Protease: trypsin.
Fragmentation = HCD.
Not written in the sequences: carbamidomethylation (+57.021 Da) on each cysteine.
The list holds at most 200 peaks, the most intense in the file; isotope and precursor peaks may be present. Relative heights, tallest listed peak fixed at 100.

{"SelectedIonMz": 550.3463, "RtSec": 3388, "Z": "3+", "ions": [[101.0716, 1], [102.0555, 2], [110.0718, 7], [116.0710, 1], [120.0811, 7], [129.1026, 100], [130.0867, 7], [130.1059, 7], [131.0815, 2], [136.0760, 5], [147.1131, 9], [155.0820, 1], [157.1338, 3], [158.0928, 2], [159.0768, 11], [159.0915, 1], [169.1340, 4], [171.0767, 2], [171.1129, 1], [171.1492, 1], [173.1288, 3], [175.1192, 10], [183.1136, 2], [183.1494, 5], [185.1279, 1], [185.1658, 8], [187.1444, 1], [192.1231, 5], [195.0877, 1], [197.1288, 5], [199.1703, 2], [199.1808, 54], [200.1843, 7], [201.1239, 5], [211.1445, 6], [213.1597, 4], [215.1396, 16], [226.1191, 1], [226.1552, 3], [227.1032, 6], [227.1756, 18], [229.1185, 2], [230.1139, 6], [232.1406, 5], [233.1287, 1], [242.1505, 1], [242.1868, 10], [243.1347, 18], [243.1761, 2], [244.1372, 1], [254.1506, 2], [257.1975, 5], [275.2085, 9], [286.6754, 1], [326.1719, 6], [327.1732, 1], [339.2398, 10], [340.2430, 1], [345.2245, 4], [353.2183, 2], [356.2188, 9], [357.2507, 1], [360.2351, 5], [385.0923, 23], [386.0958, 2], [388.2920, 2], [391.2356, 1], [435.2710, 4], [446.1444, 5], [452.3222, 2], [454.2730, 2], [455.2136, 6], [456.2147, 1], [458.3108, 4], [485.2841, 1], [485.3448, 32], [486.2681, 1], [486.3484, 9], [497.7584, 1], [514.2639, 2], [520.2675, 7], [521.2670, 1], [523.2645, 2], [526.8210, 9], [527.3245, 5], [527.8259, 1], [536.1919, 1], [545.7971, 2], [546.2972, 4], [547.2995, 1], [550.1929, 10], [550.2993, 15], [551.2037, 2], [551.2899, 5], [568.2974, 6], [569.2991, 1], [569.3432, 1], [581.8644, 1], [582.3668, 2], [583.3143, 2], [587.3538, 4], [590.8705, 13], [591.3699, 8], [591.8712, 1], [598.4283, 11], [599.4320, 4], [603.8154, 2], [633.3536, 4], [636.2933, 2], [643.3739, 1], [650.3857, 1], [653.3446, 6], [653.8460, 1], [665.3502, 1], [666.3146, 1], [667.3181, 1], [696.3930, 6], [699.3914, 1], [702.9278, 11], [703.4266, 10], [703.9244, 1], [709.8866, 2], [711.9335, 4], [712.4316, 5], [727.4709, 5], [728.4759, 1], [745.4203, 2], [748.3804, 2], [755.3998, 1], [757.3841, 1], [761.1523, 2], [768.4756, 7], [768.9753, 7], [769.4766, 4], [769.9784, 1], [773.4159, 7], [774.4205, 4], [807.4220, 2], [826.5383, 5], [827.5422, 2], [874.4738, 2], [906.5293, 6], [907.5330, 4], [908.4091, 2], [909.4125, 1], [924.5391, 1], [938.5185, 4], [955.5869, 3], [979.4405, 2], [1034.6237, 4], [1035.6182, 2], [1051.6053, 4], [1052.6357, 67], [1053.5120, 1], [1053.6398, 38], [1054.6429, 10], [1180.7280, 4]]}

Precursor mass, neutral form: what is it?
By the relation M = (m/z − 1.00728) × 3, M is 1648.017 Da.

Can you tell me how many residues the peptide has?
A total of 14 residues.

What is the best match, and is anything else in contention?
LLEIKPEVELPLKK - 99%

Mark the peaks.
102.0555 = E immonium, 129.1026 = y1-18, 130.0867 = y1-17, 130.1059 = y1-18 13C, 147.1131 = y1, 199.1808 = a2, 200.1843 = a2 13C, 227.1756 = b2, 243.1761 = y4^2+, 257.1975 = y2-18, 275.2085 = y2, 326.1719 = internal PEV, 327.1732 = internal PEV 13C, 339.2398 = internal IKP, 340.2430 = internal IKP 13C, 356.2188 = b3, 388.2920 = y3, 452.3222 = internal LPLK, 455.2136 = internal PEVE, 456.2147 = internal PEVE 13C, 485.3448 = y4, 486.3484 = y4 13C, 526.8210 = y9^2+, 527.3245 = y9^2+ 13C, 527.8259 = y9^2+ 13C2, 568.2974 = internal PEVEL, 569.2991 = internal PEVEL 13C, 581.8644 = y10-18^2+, 582.3668 = y10-18^2+ 13C, 590.8705 = y10^2+, 591.3699 = y10^2+ 13C, 591.8712 = y10^2+ 13C2, 598.4283 = y5, 599.4320 = y5 13C, 665.3502 = internal PEVELP, 702.9278 = y12-18^2+, 703.4266 = y12-18^2+ 13C, 703.9244 = y12-18^2+ 13C2, 711.9335 = y12^2+, 712.4316 = y12^2+ 13C, 727.4709 = y6, 728.4759 = y6 13C, 768.4756 = y13^2+, 768.9753 = y13^2+ 13C, 769.4766 = y13^2+ 13C2, 769.9784 = y13^2+ 13C3, 826.5383 = y7, 827.5422 = y7 13C, 955.5869 = y8, 1034.6237 = y9-18, 1035.6182 = y9-18 13C, 1051.6053 = b9, 1052.6357 = y9, 1053.6398 = y9 13C, 1054.6429 = y9 13C2, 1180.7280 = y10

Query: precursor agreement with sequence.
Against the calculated m/z of 550.3464, the error is -0.3 ppm.

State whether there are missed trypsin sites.
Yes, 1: after K13.